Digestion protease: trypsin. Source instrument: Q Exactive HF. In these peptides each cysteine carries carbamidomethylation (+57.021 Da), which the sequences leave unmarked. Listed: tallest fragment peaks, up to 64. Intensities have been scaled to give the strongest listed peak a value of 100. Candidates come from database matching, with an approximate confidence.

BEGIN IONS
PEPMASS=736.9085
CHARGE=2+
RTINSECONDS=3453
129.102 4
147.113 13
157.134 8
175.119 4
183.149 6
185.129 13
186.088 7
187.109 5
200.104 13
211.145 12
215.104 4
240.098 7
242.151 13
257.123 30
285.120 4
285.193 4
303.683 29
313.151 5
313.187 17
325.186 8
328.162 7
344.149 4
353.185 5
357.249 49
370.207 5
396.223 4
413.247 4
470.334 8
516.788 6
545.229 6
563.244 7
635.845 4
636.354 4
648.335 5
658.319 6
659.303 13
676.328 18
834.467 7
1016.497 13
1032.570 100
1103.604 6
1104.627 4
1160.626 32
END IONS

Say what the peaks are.
y1-H2O 129.102 | y1 147.113 | a2 157.134 | LP-CO internal 183.149 | b2 185.129 | QG internal 186.088 | AQ internal 200.104 | LP internal 211.145 | AQG internal 257.123 | a3 285.193 | PTN internal 313.151 | b3 313.187 | AQGA internal 328.162 | b4-NH3 353.185 | y3 357.249 | b4 370.207 | y4 470.334 | y9(2+) 516.788 | PTNSY internal 563.244 | y12-H2O(2+) 635.845 | PTNSYL internal 676.328 | y7 834.467 | y9 1032.570 | y10 1103.604 | y11 1160.626

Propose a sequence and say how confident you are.
LAQGAPTNSYLPLK (confidence 0.99)